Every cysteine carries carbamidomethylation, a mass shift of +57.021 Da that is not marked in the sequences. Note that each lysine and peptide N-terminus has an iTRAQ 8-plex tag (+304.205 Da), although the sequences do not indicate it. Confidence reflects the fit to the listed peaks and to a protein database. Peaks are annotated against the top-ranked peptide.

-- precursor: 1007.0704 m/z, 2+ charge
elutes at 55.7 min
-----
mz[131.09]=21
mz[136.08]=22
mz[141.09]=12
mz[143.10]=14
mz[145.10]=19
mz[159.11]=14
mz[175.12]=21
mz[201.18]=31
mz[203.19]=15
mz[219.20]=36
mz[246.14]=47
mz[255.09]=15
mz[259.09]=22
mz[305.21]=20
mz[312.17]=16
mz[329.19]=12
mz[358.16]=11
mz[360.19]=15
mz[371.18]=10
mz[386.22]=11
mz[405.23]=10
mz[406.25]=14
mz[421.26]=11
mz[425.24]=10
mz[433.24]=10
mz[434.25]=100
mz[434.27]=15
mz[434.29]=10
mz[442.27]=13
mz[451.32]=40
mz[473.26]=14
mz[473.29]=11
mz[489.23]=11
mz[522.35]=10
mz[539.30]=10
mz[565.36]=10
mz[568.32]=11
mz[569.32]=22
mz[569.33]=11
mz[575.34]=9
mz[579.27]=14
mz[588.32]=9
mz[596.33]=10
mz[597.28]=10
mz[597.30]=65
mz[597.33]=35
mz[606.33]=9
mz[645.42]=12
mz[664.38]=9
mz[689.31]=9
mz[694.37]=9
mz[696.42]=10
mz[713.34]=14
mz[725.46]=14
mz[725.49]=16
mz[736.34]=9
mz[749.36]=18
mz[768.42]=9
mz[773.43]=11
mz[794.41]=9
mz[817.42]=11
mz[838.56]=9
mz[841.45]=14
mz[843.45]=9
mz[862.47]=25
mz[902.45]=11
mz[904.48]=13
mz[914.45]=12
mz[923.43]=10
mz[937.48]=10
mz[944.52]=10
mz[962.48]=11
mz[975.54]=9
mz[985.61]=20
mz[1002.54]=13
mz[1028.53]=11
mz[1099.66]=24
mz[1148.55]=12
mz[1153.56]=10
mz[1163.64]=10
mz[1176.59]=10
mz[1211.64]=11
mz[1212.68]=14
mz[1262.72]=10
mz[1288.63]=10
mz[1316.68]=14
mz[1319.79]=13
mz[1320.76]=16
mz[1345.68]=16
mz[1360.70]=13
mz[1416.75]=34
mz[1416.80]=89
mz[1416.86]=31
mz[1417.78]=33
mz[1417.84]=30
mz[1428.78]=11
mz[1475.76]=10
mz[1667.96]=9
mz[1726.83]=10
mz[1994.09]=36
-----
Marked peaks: 175.12: y1 +R, 329.19: y3 +GP, 442.27: y4 +I, 725.46: y7 +GLI, 838.56: y8 +I, 985.61: y9 +F, 1099.66: y10 +N, 1262.72: y11 +Y, 1416.80: y13 +PG, 434.25: b1 +E, 597.33: b2 +Y, 694.37: b3 +P, 914.45: b5 +GY, 1288.63: b8 +NFI, 1345.68: b9 +G, 312.17: y3-NH3, 425.24: y4-NH3, 569.32: a2, 136.08: Imm-Y
Match: EYPGYNFIGLIIGPR
Confidence in the match: 99%
Modified residues: only the fixed ones | Formula: C89[13C]7H145N22[15N]O24 | Calculated mass: 2012.1038 Da | Mass error: +11.1 ppm | Backbone bonds with an ion: 12 of 14 | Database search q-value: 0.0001 | Measured neutral mass: 2012.126 Da | Stretches of unproven order: G13-P14

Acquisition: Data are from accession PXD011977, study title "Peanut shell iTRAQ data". Species: Arachis hypogaea. Protein cleavage by trypsin. Analysis was carried out on TripleTOF 5600.